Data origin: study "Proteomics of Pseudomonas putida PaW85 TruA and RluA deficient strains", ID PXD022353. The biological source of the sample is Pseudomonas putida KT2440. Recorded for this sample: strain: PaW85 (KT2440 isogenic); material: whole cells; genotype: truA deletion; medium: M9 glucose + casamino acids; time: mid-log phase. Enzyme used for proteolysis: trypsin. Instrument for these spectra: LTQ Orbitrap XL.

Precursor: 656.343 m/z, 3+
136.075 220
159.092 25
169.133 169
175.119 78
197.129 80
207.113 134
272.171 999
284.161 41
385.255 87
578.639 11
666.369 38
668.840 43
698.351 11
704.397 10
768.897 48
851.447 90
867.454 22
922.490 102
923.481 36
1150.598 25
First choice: AYPVSLWDIAGQSGHPLR
ID confidence: 90%
Theoretical neutral mass: 1966.0061 Da | Bonds covered: 8 of 17 | Protein: AAA+ ATPase domain-containing protein (PP_1372, Q88N44) | Position in protein: 95-112 | Observed mass: 1966.007 Da | Residues whose order the peaks leave open: A1-V4, S5-L6, D8-I9, G11-Q12, S13-H15, P16-L17
Assigned peaks:
ion	m/z
imm Y	136.075
imm W	159.092
y1	175.119
a2	207.113
int. PVS	284.161
y3	385.255
y6	666.369
y12^2+	668.840
int. PVSLWD	698.351
y14^2+	768.897
y8	851.447
y9	922.490
y11	1150.598